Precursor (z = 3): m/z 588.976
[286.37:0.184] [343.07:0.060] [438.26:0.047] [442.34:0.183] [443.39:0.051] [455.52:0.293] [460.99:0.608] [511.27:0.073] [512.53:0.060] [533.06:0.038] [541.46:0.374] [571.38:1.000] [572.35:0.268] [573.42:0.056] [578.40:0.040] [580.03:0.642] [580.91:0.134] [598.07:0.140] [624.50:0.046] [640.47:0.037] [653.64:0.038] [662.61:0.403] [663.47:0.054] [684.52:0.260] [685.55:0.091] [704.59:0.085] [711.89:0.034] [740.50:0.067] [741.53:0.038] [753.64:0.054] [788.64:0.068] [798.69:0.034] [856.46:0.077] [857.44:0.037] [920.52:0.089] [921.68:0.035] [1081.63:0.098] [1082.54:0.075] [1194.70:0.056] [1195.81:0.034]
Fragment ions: 684.52 -> y6 | 455.52 -> y8^2+ +PQ | 662.61 -> y12^2+ | 711.89 -> y13^2+ +V | 740.50 -> y14^2+ +G | 442.34 -> b5 | 856.46 -> b9 | 541.46 -> b11^2+ or y10^2+ | 571.38 -> y5 or b6 | 598.07 -> y11^2+ or b12^2+ | 1081.63 -> y10 or b11 | 443.39 -> b5 13C | 685.55 -> y6 13C | 857.44 -> b9 13C
Likeliest peptide: GDLGVEIGDPQLPAQQK (firm)
Modified residues: none
Intensity explained: 51%
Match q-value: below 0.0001
Precursor neutral mass: 1763.906 Da

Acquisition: Species listed for the study: Bathymodiolus thermophilus and Bathymodiolus azoricus. Proteins were proteolysed with trypsin. Fragment tolerance: 0.5 m/z.